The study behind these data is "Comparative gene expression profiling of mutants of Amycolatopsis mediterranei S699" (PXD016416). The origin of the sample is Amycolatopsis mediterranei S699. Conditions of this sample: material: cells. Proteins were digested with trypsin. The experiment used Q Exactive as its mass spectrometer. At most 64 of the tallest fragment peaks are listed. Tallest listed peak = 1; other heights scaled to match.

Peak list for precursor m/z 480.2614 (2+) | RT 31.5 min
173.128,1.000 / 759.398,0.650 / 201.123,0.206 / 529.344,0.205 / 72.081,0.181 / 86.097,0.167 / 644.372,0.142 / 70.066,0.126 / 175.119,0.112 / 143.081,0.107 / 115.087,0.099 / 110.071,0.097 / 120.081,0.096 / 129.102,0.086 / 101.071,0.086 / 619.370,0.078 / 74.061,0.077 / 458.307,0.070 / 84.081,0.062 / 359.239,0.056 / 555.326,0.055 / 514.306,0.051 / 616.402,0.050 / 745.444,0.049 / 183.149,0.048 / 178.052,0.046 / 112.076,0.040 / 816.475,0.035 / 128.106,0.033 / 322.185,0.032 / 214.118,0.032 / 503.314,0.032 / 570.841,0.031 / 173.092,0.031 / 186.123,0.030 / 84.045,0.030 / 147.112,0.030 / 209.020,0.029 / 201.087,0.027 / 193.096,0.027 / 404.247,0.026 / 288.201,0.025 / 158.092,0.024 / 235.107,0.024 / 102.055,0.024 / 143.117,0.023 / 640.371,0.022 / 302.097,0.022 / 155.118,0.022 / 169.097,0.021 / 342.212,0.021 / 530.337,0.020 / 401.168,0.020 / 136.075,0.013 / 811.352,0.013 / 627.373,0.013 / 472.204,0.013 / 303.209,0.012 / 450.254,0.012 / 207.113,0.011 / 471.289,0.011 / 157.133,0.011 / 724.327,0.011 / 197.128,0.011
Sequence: TVDDAVALR (99%)
Chemical formula: C40H70N12O15
Error: -0.1 ppm
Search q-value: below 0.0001
Protein: Ferredoxin--NAD+ reductase (RAM_38860, A0A9R0UCP0)
Protein positions: 125-133
Ion assignments: y1 = 175.119, y2 = 288.201, y3 = 359.239, y4 = 458.307, y5 = 529.344, y6 = 644.372, y7 = 759.398, b2 = 201.123, y1-NH3 = 158.092, y3-NH3 = 342.212, a1 = 74.061, a2 = 173.128, internal DDA = 302.097, internal VDDA = 401.168, V immonium = 72.081, L/I immonium = 86.097
Likely also present: AAAELVTGVK, 2+, precursor 479.78. Ions: b2 = 143.081, y1 = 147.112, b3 = 214.118, y4 = 404.247, y5 = 503.314, y6 = 616.402, y7 = 745.444